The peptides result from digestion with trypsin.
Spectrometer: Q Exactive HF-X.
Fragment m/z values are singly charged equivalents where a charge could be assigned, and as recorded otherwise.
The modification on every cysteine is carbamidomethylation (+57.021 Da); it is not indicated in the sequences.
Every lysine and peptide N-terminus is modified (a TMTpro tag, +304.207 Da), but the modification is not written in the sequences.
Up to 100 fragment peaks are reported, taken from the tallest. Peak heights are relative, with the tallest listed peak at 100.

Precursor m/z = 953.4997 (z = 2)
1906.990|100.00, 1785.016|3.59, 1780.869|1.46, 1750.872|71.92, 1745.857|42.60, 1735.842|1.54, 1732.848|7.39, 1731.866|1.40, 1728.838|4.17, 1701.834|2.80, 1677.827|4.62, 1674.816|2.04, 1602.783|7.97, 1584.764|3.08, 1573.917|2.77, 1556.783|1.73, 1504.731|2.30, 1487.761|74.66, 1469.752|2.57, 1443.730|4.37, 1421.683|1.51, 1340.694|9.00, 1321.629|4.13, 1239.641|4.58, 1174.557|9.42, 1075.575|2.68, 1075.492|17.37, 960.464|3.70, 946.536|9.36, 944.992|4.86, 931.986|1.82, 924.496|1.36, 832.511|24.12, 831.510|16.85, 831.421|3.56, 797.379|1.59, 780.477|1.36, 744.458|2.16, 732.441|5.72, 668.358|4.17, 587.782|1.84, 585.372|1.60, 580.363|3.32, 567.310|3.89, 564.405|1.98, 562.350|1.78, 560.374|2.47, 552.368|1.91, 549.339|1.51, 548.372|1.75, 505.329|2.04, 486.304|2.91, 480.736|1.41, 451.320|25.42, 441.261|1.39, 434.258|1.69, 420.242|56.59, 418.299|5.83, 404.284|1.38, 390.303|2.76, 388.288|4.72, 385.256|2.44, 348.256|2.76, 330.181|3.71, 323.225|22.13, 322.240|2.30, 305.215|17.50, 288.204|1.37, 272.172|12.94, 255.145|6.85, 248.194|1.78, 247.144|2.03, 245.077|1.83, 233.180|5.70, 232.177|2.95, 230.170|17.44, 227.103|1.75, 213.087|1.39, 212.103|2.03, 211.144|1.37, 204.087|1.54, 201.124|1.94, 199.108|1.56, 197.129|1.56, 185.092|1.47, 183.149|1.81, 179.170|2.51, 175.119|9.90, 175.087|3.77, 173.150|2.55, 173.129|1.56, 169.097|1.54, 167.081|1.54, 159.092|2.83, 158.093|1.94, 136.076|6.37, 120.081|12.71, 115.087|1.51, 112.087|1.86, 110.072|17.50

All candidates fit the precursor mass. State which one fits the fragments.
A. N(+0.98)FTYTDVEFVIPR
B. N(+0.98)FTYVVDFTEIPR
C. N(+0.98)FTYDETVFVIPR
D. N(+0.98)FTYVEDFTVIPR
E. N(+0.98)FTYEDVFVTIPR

Answer: E, N(+0.98)FTYEDVFVTIPR.

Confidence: high, 99%
Fragment assignments:
- y1, 175.119
- y2, 272.172
- y3, 385.256
- y4, 486.304
- y5, 585.372
- y6, 732.441
- y7, 831.510
- y8, 946.536
- y9, 1075.575
- b1, 420.242
- b2, 567.310
- b3, 668.358
- b4, 831.421
- b5, 960.464
- b6, 1075.492
- b7, 1174.557
- b8, 1321.629
- b12, 1731.866
- y1-17, 158.093
- y2-17, 255.145
- b10-17, 1504.731
- p-17^2, 944.992
- immonium R-17, 112.087
- immonium F, 120.081
- immonium Y, 136.076
- intact tag, 305.215